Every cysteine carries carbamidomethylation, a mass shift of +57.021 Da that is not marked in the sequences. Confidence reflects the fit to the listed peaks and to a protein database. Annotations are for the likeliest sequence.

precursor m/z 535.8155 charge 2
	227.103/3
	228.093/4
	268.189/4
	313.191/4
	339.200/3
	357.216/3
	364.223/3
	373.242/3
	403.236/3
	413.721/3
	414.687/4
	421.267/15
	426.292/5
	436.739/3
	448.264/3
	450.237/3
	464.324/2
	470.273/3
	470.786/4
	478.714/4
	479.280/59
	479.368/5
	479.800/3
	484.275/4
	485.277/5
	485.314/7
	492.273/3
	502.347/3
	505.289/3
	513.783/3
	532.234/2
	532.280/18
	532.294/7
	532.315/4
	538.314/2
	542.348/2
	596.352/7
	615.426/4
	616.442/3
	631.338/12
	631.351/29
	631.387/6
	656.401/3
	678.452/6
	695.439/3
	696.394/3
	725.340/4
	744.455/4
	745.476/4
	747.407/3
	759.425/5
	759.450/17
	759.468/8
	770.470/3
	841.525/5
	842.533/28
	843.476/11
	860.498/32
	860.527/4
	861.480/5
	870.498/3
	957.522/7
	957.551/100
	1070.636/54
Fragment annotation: y3 403.236; y4 532.280; y5 631.338; y6 759.450; y7 860.498; y8 957.551; y8^2 479.280; y7-NH3 843.476; y8-H2O^2 470.273; parent 1070.636; int KVE 357.216
Best hit: IPTKVEVER [0.99]
PTMs: none | Elemental formula: C47H83N13O15 | Theoretical neutral mass: 1069.6132 Da | Matched intensity: 54% | Bonds covered: 6 of 8 | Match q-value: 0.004

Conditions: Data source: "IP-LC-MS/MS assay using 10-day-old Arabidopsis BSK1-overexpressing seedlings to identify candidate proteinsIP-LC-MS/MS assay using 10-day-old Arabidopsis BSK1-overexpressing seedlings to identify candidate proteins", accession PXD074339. Biological source: Arabidopsis thaliana. The sample: material: seedlings; time: 10 days; extract: anti-GFP immunoprecipitation. The proteins were cleaved with trypsin. Recorded with CID fragmentation (instrument: timsTOF Pro).